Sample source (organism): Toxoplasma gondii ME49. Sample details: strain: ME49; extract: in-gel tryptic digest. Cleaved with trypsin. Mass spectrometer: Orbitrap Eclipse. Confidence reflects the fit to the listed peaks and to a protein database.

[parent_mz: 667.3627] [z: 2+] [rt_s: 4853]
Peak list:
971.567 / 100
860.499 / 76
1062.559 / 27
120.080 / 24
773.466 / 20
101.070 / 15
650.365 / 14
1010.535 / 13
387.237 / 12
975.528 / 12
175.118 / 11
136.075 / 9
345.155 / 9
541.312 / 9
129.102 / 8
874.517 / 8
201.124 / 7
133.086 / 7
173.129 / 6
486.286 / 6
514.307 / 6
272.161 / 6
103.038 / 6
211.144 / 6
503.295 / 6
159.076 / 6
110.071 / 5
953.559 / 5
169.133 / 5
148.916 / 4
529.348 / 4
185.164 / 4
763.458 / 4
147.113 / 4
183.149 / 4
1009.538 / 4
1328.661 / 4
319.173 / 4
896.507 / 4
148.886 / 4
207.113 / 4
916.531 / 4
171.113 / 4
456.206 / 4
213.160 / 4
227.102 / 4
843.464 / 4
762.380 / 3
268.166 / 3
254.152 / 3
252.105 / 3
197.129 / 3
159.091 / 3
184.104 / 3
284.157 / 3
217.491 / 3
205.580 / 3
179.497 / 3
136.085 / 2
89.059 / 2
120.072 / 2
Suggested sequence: TGLSDPLFLAGSR
Probability correct: 0.99
Mods: none
Molecular formula: C59H96N16O19
Share of listed intensity explained: 35%
Source protein: Cwfj family protein (TGME49_235350, S8ETJ3)
Residues: 386-398
Neutral mass: 1332.711 Da
Residues whose order the peaks leave open: T1-G2, P6-L7, L9-A10, G11-S12
Fragment annotation:
| m/z | ion |
|---|---|
| 120.080 | imm(F) |
| 159.076 | b2 |
| 175.118 | y1 |
| 254.152 | b3-H2O |
| 272.161 | b3 |
| 319.173 | y3 |
| 456.206 | b5-H2O |
| 503.295 | y5 |
| 650.365 | y6 |
| 860.499 | y8 |
| 975.528 | y9 |
| 1062.559 | y10 |